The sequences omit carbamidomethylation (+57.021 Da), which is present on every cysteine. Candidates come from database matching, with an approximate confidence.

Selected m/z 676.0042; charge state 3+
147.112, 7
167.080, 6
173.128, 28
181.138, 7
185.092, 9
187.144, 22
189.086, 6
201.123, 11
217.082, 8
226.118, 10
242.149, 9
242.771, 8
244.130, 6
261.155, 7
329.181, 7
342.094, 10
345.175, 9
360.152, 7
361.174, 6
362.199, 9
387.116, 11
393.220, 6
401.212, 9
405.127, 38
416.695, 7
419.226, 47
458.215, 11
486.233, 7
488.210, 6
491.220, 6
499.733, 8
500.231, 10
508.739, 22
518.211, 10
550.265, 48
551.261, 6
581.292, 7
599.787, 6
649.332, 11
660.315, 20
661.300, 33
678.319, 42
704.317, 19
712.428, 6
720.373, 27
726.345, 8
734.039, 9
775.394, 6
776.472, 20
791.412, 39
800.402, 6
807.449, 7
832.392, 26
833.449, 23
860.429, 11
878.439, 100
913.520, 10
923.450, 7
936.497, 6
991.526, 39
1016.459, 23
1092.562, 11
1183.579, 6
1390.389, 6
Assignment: TDKPFDQTTISLQMGTNK isolated at M+1
Match confidence: probable
Not ruled out: none in contention
Modified residues: none
Theoretical neutral mass: 2023.9885 Da
Species: Homo sapiens
Neutral mass: 2024.991 Da (M+1 peak)
Residues whose order the peaks leave open: T1-D2, P4-D6
Annotation: 878.439 y8+; 550.265 y5+; 419.226 y4+; 678.319 y6+; 991.526 y9+; 791.412 y7+; 661.300 y6-NH3+; 173.128 int. IS-CO; 832.392 b7+; 1016.459 b9-H2O+; 508.739 b9-H2O++; 660.315 y6-H2O+; 704.317 b6+; 860.429 y8-H2O+; 458.215 b8-H2O++; 1092.562 y10+; 201.123 int. IS; 345.175 b3+; 242.149 int. LQ; 362.199 y3+; 401.212 y4-H2O+; 217.082 b2+; 416.695 b7++; 261.155 y2+; 360.152 int. PFD; 147.112 y1+; 329.181 int. SLQ; 189.086 a2+; 488.210 int. PFDQ; 244.130 y2-NH3+

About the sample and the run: Species sampled: Homo sapiens. Experimental condition: strain: HCA2-hTert; material: primary fibroblasts; genotype: wild type; treatment: heavy SILAC labeling (13C6 Arg, 13C6 Lys); time: 4 days of labeling; medium: SILAC MEM with 15% dialyzed FBS; setting: confluent quiescent culture; fraction: 7. Fragmentation: HCD.